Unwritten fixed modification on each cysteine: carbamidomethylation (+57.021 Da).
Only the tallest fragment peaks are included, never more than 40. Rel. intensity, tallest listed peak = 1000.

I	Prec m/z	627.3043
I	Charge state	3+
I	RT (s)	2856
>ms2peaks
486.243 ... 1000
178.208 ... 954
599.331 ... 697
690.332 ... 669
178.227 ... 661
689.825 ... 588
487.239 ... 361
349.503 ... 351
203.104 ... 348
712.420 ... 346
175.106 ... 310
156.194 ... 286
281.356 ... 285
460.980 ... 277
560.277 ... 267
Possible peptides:
1) TTGK[+114.0429]MENYELIHSSR (very likely, 90%)
Mods: a diglycine remnant of ubiquitin on K4 | Mass error: +0.9 ppm | Backbone bonds with an ion: 5 of 14 | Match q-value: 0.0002 | Source protein: Nischarin (NISCH, Q9Y2I1) | Residues: 1300-1314 | Organism: Homo sapiens | Order taken from the database: G3-K4, M5-E9, H12-R15
Labelled peaks: 175.106 is a2, 203.104 is b2, 486.243 is y4, 599.331 is y5, 689.825 is y11++, 690.332 is y11++ isotope, 712.420 is y6

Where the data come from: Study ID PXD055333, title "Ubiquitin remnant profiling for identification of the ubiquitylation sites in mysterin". Sample organism: Homo sapiens. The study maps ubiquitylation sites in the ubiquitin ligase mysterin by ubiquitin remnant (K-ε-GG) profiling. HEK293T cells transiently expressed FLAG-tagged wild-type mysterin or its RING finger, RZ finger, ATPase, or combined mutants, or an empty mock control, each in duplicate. Experimental condition: strain: HEK293T; material: cells; extract: K-ε-GG ubiquitin remnant peptide enrichment. Digestion: trypsin. Instrument: Orbitrap Fusion Lumos (fragmentation by HCD).